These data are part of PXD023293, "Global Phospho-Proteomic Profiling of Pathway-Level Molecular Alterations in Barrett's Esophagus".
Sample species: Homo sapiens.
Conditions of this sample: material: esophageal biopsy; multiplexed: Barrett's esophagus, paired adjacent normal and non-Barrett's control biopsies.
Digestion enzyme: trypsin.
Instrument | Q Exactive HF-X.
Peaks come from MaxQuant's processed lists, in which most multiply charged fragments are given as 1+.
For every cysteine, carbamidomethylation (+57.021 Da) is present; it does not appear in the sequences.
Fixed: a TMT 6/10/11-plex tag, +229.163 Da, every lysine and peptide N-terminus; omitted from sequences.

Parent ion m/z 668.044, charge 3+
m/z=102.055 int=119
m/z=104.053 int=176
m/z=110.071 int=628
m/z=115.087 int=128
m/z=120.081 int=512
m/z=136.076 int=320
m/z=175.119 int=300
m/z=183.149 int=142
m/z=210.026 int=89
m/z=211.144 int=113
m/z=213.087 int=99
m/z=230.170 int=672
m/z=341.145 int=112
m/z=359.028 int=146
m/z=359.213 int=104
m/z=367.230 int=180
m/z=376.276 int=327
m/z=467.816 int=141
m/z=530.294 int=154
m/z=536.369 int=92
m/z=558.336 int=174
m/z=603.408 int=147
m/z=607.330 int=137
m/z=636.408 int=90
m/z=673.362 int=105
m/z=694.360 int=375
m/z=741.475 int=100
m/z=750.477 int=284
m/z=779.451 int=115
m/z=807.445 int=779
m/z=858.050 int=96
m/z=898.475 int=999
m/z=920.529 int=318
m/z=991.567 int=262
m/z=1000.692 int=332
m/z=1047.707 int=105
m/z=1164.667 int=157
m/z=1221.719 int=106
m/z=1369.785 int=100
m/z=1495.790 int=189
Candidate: VYDSLLALPQDLQAAR
How sure: 0.99
PTMs: only the fixed ones | Calculated monoisotopic mass: 2001.1098 Da | Bond coverage: 9 of 15 | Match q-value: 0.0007 | Observed mass: 2001.110 Da | Order taken from the database: V1-D3, P9-Q10, L12-A15
Peaks accounted for:
175.119  y1
558.336  y5
673.362  y6
898.475  y8
607.330  b3
694.360  b4
807.445  b5
920.529  b6
991.567  b7
779.451  a5
341.145  int(PQD)
136.076  imm. Y
230.170  intact tag